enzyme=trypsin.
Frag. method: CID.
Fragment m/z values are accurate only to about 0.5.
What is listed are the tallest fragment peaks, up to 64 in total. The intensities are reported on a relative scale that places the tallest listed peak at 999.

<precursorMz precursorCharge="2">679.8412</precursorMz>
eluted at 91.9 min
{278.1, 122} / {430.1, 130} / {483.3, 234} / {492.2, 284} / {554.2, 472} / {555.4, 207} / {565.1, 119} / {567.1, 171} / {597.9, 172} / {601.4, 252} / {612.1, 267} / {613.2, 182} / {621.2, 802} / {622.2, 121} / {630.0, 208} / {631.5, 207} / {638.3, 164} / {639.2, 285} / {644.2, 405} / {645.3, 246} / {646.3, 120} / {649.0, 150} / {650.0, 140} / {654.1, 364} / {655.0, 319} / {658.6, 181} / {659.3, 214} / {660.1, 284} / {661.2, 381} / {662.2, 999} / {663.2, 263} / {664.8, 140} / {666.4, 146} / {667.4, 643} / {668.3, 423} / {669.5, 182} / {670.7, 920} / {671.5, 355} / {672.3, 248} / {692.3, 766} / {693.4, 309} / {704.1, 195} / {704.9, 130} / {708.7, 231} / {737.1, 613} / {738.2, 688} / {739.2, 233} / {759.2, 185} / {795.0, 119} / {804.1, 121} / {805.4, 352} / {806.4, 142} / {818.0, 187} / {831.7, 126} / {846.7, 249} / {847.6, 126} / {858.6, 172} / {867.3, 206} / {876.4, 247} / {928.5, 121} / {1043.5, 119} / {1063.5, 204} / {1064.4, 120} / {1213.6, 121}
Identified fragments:
- y2, 278.1
- b4, 483.3
- y4, 492.2
- b5, 554.2
- b5 isotope, 555.4
- y5, 621.2
- y5 isotope, 622.2
- b6, 667.4
- precursor-H2O++, 670.7
- y6, 692.3
- y6 isotope, 693.4
- b7, 738.2
- b7 isotope, 739.2
- y7, 805.4
- y7 isotope, 806.4
- b8, 867.3
- y8, 876.4
- b10-H2O, 1063.5
Sequence: [-17.0265]-QGWQALAETIMK
Confidence: 0.99
Elemental formula: C61H95N15O18S | Monoisotopic mass: 1357.6700 Da | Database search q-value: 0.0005 | Residues whose order the peaks leave open: Q1-Q4, T9-I10, M11-K12